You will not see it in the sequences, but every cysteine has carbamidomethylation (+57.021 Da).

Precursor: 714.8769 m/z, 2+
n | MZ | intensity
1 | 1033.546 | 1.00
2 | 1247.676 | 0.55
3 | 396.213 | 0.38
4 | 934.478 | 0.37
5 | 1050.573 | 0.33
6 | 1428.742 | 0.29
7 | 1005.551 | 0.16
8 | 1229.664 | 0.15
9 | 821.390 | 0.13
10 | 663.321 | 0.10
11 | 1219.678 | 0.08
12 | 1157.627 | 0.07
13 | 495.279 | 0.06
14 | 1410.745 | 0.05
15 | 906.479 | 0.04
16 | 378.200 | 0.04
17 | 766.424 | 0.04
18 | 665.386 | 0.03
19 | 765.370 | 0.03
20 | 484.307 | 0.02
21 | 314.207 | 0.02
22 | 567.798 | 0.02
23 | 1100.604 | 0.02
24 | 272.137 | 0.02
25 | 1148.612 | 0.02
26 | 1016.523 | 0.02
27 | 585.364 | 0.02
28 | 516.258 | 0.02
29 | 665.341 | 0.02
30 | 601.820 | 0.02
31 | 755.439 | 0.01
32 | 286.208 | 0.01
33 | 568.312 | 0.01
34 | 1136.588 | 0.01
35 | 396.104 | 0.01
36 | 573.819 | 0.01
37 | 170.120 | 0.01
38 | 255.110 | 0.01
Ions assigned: {"396.213": "y2 +K[+86.0368]Y", "495.279": "y3 +V", "665.386": "y5 +GL", "766.424": "y6 +T", "1157.627": "y9 +PFF", "272.137": "b2 +DR", "516.258": "b4 +PF", "663.321": "b5 +F", "821.390": "b7 +TG", "934.478": "b8 +L", "1033.546": "b9 +V", "1247.676": "b10 +K[+86.0368]", "378.200": "y2-H2O", "255.110": "b2-NH3", "1016.523": "b9-NH3", "1229.664": "b10-H2O", "906.479": "a8", "1005.551": "a9", "1219.678": "a10", "1428.742": "p", "314.207": "internal-VK[+86.0368]"}
Likeliest peptide: DRPFFTGLVK[+86.0368]Y
Confidence in the match: 0.90
Elemental formula: C69H101N15O18 | Calculated monoisotopic mass: 1427.7449 Da | Share of listed intensity explained: 85% | Bond coverage: 8 of 10 | Measured neutral mass: 1427.739 Da | Specificity: one end was not made by the enzyme

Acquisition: Sample organism: Mus musculus. The sample: material: kidney. Proteolysis was carried out with trypsin. Note that the instrument was timsTOF Pro. The peak lists were processed by MaxQuant, which moves fragments of known charge to their 1+ m/z.